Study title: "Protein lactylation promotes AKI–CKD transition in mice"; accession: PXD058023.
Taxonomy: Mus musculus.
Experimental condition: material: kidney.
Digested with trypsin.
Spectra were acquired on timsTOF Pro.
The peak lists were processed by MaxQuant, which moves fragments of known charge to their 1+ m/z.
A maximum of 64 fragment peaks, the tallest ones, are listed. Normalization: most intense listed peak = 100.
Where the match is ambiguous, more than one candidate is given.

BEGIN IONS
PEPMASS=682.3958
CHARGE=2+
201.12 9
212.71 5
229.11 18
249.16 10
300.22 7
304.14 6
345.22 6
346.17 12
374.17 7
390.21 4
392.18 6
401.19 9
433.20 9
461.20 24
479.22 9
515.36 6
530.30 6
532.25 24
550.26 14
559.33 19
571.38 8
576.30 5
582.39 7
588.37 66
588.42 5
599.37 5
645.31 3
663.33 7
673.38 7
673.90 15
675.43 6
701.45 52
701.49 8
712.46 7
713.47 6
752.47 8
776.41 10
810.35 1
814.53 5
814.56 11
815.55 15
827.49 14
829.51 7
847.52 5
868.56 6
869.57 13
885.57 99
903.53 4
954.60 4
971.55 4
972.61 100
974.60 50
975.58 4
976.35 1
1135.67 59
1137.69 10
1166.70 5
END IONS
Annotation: [(588.37, "y4"), (701.45, "y5"), (814.53, "y6"), (885.57, "y7"), (972.61, "y8"), (1135.67, "y9"), (229.11, "b2"), (392.18, "b3"), (479.22, "b4"), (550.26, "b5"), (663.33, "b6"), (776.41, "b7"), (868.56, "y7-NH3"), (954.60, "y8-H2O"), (559.33, "y9-H2O^2+"), (374.17, "b3-H2O"), (461.20, "b4-H2O"), (532.25, "b5-H2O"), (201.12, "a2"), (673.38, "p-H2O^2+")]
Peptide candidates: {"DLYSALIK(+86.04)LNK": "fairly high, 90%"}
Theoretical neutral mass: 1362.7759 Da
Cleavages seen: 6 of 10
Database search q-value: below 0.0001
From protein: CAAX prenyl protease 1 homolog (Zmpste24, Q80W54)
Position in protein: 430-440
Observed mass: 1362.777 Da
Stretches of unproven order: D1-L2, K8-K11